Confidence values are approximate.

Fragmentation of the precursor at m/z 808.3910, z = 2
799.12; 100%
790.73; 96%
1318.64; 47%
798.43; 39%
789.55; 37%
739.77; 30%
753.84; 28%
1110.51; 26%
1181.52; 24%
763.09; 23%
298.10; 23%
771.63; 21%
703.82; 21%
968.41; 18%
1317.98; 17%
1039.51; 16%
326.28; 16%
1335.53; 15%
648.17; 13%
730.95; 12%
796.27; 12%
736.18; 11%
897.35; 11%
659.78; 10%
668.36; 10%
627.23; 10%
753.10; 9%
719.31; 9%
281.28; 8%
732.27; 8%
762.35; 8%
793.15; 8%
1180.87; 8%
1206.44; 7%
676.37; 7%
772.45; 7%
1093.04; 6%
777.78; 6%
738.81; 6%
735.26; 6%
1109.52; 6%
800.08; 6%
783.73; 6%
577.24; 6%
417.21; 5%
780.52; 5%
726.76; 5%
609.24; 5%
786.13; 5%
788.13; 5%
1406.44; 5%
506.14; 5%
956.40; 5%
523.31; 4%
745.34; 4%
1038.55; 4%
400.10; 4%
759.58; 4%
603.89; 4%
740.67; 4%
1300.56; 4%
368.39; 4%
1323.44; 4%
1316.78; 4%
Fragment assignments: {"y3 +AGK[+6.0201]": 281.28, "y5 +LE": 523.31, "y7 +C[+57.0215]I": 796.27, "y8 +T": 897.35, "y9 +A": 968.41, "y10 +A": 1039.51, "y11 +A": 1110.51, "y12 +A": 1181.52, "y13 +H": 1318.64, "y13²⁺": 659.78, "y14²⁺ +C[+57.0215]": 739.77, "b2 +HC[+57.0215]": 298.10, "b4 +HA": 506.14, "b5 +A": 577.24, "b6 +A": 648.17, "b7 +A": 719.31, "b11": 1206.44, "b12 +E": 1335.53, "b12²⁺": 668.36, "b13 +A": 1406.44, "b13²⁺": 703.82, "b14²⁺ +G": 732.27, "y13-H2O": 1300.56, "y14-H2O²⁺": 730.95, "b3-H2O": 417.21, "parent-H2O²⁺": 799.12}
Match: HC[+57.0215]HAAAATC[+57.0215]ILEAGK[+6.0201]
Confidence in the match: 99%
PTMs: carbamidomethylation on C2, carbamidomethylation on C9 and a heavy SILAC label on K15; Chemical formula: C60[13C]6H108N22O21S2; Bond coverage: 13 of 14; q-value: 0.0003; From protein: COMM domain-containing protein 3 (Commd3, Q63829); Residues: 61-75; Precursor neutral mass: 1614.767 Da

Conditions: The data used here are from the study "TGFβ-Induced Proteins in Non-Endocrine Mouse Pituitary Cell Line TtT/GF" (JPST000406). Origin (species): Mus musculus. Enzyme: trypsin. Instrument for these spectra: LTQ Orbitrap. Low-resolution MS/MS; allow 0.5 m/z on fragment masses.